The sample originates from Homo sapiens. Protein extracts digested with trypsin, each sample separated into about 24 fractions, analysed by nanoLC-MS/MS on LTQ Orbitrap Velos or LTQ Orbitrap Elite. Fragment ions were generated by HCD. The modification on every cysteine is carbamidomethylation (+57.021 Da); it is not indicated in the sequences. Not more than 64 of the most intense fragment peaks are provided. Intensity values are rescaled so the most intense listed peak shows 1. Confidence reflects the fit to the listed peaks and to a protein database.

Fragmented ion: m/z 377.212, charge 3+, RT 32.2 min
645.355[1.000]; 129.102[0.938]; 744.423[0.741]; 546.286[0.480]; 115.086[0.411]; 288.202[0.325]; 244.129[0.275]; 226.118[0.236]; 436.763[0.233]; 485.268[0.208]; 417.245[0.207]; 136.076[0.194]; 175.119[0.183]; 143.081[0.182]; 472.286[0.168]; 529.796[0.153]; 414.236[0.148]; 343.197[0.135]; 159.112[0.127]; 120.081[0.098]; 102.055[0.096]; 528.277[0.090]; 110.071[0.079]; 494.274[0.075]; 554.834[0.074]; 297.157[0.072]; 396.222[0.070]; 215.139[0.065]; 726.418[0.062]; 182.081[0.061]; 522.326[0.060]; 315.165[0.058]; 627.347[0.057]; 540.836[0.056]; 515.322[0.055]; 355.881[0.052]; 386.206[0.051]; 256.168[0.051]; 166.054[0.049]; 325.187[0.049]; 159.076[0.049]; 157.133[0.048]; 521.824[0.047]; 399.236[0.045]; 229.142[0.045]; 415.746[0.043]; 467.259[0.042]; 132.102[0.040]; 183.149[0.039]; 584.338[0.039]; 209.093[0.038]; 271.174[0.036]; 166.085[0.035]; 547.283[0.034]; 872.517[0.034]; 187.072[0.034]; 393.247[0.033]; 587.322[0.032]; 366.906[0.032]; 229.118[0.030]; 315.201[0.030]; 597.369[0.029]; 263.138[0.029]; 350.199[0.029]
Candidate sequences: {"AADKVVEEIR": "99%"}
Modified residues: none | Molecular formula: C48H84N14O17 | Share of listed intensity explained: 64% | Bonds covered: 9 of 9 | Protein's organism: Homo sapiens | Residues whose order the peaks leave open: none
Annotation:
y5 645.355
y6 744.423
y4 546.286
a2 115.086
y2 288.202
int DK 244.129
y7++ 436.763
b5 485.268
y3 417.245
y1 175.119
b2 143.081
y9++ 529.796
int ADKV 414.236
int DKV 343.197
E immonium 102.055
y4-H2O 528.277
y8++ 494.274
y6-H2O 726.418
int ADK 315.165
y5-H2O 627.347
b4 386.206
int AD-CO 159.076
y3-H2O 399.236
b5-H2O 467.259
b6 584.338
y2-NH3 271.174
y7 872.517
int AD 187.072
int VE 229.118